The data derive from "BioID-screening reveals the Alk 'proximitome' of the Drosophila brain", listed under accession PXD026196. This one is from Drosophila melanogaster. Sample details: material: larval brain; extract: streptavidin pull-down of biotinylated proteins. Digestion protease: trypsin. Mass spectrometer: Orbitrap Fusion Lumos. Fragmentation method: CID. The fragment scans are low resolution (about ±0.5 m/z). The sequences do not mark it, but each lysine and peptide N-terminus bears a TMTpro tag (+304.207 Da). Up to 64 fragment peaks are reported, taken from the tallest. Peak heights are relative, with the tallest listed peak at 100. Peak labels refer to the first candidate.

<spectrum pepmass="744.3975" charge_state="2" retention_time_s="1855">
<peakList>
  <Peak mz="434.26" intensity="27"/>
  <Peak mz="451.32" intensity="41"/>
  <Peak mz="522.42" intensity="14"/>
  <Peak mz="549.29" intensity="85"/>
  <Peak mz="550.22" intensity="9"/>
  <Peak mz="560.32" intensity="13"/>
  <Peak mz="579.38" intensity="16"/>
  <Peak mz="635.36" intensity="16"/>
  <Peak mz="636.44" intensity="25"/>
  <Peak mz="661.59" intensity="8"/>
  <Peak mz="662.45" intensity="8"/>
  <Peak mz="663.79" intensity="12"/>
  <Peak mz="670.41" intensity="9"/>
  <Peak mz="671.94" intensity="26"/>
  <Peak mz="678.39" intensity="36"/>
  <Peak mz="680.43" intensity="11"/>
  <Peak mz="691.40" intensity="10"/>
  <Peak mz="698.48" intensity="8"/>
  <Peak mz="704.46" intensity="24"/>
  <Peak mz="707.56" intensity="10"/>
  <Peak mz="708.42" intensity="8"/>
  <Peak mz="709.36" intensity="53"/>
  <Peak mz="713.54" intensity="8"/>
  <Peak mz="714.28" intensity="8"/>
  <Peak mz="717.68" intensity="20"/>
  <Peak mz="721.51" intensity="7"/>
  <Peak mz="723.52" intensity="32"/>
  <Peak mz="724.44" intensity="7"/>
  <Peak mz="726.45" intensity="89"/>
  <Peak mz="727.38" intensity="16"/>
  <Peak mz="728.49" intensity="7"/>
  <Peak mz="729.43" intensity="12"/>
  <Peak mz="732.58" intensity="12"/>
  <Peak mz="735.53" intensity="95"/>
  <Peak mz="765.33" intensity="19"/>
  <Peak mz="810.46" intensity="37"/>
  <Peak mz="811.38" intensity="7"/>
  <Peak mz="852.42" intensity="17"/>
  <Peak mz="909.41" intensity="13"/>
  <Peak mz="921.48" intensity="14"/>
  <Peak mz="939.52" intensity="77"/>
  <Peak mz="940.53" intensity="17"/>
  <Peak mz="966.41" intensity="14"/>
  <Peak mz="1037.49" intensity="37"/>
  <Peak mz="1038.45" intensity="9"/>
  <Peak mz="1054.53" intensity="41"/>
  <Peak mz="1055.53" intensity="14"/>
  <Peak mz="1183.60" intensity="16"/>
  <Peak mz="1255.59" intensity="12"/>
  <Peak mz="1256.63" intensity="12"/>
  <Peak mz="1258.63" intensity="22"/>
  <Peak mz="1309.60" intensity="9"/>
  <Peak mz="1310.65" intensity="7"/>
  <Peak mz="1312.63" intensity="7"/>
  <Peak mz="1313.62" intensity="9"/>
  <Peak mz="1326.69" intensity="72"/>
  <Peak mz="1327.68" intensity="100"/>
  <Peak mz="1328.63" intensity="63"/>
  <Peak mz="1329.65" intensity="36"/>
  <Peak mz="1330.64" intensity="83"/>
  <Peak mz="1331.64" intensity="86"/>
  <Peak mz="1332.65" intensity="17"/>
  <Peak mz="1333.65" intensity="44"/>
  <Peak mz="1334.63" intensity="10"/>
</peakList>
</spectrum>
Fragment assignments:
434.26	b1
451.32	y1
522.42	y2
549.29	b2
550.22	b2 13C
579.38	y3
636.44	y4
678.39	b3
723.52	y5
724.44	y5 13C
735.53	p-H2O²⁺
765.33	b4
810.46	y6
811.38	y6 13C
852.42	b5
909.41	b6
921.48	y7-H2O
939.52	y7
940.53	y7 13C
966.41	b7
1037.49	b8
1038.45	b8 13C
1054.53	y8
1055.53	y8 13C
Candidate sequences:
#1 EDESSGGAK (confidence 99%)
Precursor mass error: +3.0 ppm | Backbone bonds with an ion: 8 of 8 | From protein: DNA topoisomerase 2 (Top2, P15348) | Protein's organism: Drosophila melanogaster | Observed mass: 1486.780 Da